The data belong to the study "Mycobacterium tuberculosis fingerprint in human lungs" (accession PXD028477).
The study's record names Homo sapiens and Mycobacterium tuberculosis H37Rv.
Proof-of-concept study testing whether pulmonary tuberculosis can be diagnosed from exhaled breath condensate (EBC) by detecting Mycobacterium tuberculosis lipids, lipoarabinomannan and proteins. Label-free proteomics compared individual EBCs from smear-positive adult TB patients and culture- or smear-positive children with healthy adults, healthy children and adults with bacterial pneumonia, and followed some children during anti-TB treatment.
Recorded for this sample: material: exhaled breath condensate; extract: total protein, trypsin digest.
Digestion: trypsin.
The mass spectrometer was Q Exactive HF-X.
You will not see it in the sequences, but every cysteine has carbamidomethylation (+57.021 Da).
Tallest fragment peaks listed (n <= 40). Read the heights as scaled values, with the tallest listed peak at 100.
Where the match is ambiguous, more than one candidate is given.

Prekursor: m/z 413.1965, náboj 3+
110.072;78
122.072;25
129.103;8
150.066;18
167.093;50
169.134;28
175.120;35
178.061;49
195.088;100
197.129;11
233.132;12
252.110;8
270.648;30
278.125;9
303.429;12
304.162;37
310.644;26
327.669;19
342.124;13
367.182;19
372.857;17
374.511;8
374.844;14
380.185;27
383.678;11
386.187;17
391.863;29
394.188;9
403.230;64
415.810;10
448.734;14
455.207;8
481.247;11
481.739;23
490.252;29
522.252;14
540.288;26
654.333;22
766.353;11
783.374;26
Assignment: GHM[Oxidation]LENHVER (confident)
Mods: oxidation on M3
Chemical formula: C50H80N18O17S
Bonds covered: 9 of 9
Protein match: Inter-alpha-trypsin inhibitor heavy chain H1 (ITIH1, P19827)
Protein positions: 555-564
Peak assignments: y_1 = 175.120 | y_2 = 304.162 | y_3 = 403.230 | y_4 = 540.288 | y_4^2 = 270.648 | y_5 = 654.333 | y_5^2 = 327.669 | y_6 = 783.374 | y_7^2 = 448.734 | y_8^2 = 522.252 | y_9^3 = 394.188 | b_2 = 195.088 | b_3 = 342.124 | b_4 = 455.207 | y_6-NH3 = 766.353 | y_6-NH3^2 = 383.678 | y_8-CH4SO^2 = 490.252 | b_3-CH4SO = 278.125 | a_2 = 167.093 | p-CH4SO^3 = 391.863 | int. NH = 252.110 | H immonium = 110.072